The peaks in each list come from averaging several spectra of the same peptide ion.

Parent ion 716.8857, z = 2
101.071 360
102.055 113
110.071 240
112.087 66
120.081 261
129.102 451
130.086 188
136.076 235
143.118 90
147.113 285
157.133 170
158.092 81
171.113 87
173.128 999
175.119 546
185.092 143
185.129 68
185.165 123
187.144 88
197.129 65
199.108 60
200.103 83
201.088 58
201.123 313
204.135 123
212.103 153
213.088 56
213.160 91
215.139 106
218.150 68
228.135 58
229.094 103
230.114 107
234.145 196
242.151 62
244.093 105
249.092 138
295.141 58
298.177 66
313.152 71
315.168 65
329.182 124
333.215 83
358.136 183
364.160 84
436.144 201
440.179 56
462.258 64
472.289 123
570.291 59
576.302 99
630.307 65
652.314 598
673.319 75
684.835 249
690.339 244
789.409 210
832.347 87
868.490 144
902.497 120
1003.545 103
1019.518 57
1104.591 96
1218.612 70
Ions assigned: 147.11 [y1]; 234.15 [y2]; 333.22 [y3]; 462.26 [y4]; 576.30 [y5]; 690.34 [y6]; 789.41 [y7]; 902.50 [y8]; 1003.55 [y9]; 1104.59 [y10]; 201.12 [b2]; 329.18 [b3]; 129.10 [y1-H2O]; 130.09 [y1-NH3]; 673.32 [y6-NH3]; 173.13 [a2]; 358.14 [NNE internal]; 101.07 [immonium Q]; 102.06 [immonium E]
Best match: SIQTTLVNNEVSK
Confidence: 0.99
Modifications: none | Calculated mass: 1431.7569 Da | Explained intensity: 43% | Species: Escherichia coli

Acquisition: Sample origin: Escherichia coli. Ion dissociation was performed by HCD.